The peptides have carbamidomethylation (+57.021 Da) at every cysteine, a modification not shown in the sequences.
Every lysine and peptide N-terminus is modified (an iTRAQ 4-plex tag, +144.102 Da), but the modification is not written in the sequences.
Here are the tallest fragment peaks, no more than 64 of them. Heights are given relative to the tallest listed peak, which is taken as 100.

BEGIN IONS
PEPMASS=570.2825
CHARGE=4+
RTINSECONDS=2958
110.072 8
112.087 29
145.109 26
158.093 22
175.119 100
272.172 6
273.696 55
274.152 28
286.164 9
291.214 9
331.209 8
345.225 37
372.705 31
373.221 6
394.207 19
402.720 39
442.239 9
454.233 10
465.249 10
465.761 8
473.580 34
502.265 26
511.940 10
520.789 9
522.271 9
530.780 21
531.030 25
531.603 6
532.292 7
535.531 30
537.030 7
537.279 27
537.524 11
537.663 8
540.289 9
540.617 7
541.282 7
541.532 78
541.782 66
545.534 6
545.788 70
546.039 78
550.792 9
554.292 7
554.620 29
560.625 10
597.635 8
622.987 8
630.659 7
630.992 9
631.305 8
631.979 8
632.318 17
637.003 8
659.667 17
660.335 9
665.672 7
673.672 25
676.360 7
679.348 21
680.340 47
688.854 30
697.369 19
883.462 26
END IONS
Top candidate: EVEERS(+79.97)RERPSQPEGLR
Probability correct: 0.98
PTMs: phosphorylation on S6 | Chemical formula: C87[13C]3H153N31[15N]O35P | Monoisotopic mass: 2277.0985 Da | Matched intensity: 38% | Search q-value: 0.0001 | Protein match: Eukaryotic translation initiation factor 4 gamma 1 (Eif4g1, Q6NZJ6) | Position in protein: 1191-1207 | Protein's organism: Mus musculus | Measured neutral mass: 2277.101 Da
Assigned peaks: 175.12 is y1+ | 546.04 is p-H3PO4++++ isotope | 545.79 is p-H3PO4++++ | 345.23 is y3+ | 112.09 is immonium R-NH3 | 274.15 is b1+ | 883.46 is y8+ | 145.11 is cleaved tag | 502.27 is b3+ | 158.09 is y1-NH3+ | 394.21 is b5++ | 697.37 is y12-H3PO4++ | 286.16 is y5++ | 442.24 is y8++ | 631.31 is b4+ | 554.29 is y5-NH3+ | 373.22 is b2+

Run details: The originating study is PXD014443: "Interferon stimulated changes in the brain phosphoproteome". Material from Mus musculus was analysed. Recorded for this sample: material: primary astrocytes; extract: singly phosphorylated peptides; fraction: 2. The digestion used trypsin. For these measurements the instrument was Q Exactive.